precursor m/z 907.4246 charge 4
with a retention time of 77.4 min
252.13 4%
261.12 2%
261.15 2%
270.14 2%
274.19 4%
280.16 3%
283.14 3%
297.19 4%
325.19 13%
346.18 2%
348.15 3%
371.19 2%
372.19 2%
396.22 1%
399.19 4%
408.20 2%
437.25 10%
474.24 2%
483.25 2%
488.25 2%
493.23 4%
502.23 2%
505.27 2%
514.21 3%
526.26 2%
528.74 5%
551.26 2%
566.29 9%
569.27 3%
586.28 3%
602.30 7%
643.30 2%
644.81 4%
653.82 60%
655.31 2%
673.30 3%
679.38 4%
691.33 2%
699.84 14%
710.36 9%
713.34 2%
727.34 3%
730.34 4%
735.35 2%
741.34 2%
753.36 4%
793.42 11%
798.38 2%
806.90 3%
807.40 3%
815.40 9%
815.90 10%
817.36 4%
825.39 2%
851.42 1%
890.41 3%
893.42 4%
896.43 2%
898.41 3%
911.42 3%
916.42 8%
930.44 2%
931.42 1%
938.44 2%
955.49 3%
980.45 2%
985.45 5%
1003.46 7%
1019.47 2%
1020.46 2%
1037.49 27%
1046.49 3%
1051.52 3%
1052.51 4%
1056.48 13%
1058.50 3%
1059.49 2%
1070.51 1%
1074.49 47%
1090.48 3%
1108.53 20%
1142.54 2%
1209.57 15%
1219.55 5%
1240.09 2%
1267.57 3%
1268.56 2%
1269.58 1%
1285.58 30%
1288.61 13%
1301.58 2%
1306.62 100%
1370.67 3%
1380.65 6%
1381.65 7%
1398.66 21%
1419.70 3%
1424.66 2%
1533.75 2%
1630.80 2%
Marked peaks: y2 +VR at 274.19; y8 at 890.41; y22++ at 1142.54; y27++ at 1419.70; b9 at 985.45; b17++ at 911.42; y3-NH3 at 372.19; b18-NH3++ at 931.42; b24-NH3++ at 1268.56; precursor+++ at 1209.57
What it could be:
#1 EMQVTEAPVTQEAVNGHGALEVDM[Oxidation]ALGSPEMDVR (confidence 40%)
#2 EMQVTEAPVTQEAVNGHGALEVDMALGSPEM[Oxidation]DVR (confidence 15%)
Precursor neutral mass: 3625.669 Da

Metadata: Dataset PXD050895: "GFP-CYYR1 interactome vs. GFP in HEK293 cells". Organism: Homo sapiens. Enzymatic digestion was performed using trypsin. Spectra from Q Exactive HF-X, fragmentation method HCD.